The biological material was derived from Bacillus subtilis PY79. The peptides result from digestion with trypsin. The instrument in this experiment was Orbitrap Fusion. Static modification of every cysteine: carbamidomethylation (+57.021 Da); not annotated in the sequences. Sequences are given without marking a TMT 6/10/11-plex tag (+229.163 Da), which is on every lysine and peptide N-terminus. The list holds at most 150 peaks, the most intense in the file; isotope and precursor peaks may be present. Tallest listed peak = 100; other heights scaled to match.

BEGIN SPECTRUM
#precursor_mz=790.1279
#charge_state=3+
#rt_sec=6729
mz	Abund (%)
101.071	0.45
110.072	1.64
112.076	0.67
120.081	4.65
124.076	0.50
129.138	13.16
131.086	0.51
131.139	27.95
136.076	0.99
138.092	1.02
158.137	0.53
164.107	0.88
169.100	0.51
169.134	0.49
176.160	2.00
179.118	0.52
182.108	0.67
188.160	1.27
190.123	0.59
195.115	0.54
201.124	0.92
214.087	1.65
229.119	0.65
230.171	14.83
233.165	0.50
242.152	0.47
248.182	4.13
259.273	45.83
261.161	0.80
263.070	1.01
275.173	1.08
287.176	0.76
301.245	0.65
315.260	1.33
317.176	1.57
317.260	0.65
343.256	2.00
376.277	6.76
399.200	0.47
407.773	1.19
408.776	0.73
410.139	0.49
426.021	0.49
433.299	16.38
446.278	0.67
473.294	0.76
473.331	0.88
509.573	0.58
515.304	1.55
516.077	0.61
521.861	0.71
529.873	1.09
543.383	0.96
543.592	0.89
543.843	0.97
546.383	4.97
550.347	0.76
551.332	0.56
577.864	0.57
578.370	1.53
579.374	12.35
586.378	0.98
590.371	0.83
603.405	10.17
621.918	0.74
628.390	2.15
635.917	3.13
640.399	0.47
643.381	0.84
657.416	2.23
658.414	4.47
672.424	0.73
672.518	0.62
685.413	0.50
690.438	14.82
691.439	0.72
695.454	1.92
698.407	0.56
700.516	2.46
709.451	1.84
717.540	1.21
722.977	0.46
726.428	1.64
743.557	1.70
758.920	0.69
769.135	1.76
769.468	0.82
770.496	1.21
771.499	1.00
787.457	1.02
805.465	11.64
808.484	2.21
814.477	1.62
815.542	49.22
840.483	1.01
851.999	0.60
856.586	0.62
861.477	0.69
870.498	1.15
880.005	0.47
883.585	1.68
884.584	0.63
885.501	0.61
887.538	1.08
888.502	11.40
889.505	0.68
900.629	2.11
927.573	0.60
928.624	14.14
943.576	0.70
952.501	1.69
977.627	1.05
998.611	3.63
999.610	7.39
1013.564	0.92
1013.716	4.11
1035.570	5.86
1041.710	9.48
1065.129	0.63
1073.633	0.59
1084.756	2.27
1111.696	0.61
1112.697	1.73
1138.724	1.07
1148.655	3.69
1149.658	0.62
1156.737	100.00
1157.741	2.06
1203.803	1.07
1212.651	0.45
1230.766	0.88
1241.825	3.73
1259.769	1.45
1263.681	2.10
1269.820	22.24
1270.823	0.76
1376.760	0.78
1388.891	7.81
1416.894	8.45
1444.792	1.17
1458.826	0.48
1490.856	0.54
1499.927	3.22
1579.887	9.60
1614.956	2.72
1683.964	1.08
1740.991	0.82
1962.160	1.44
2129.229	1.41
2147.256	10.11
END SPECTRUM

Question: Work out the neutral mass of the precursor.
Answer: By the relation M = (m/z − 1.00728) × 3, M is 2367.362 Da.

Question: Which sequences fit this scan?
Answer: LKDIIDLFM(+15.99)DSGLGK (confidence 0.99)

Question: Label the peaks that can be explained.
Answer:
1156.74  b6+
815.54  b3+
131.14  reporter
1269.82  b7+
433.30  y2+
230.17  intact tag
690.44  y5+
928.62  b4+
129.14  reporter
805.47  y6+
888.50  y7-CH4SO+
603.41  y4+
1041.71  b5+
1416.89  b8+
1388.89  a8+
376.28  y1+
1035.57  y8-CH4SO+
546.38  y3+
120.08  imm(F)
1013.72  a5+
1241.83  a7+
1148.66  y9-CH4SO+
1499.93  b9-CH4SO+
1614.96  b10-CH4SO+
700.52  b2+
900.63  a4+
1263.68  y10-CH4SO+
1157.74  b6+ iso1
343.26  b1+
952.50  y7+
315.26  a1+
1138.72  b6-H2O+
787.46  y6-H2O+
263.07  M(+15.99)D internal
586.38  y4-NH3+
1013.56  y14++
201.12  DI-CO internal
261.16  LF internal
1376.76  y11-CH4SO+
1270.82  b7+ iso1
473.29  KD internal
672.42  y5-H2O+
691.44  y5+ iso1
889.51  y7-CH4SO+ iso1
229.12  DI internal
672.52  a2+
1149.66  y9-CH4SO+ iso1
233.17  LF-CO internal
410.14  FM(+15.99)D internal
1212.65  y9+

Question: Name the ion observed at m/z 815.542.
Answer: You are looking at b3+ at m/z 815.542, which corresponds to the first 3 residues (LKD), charge 1+.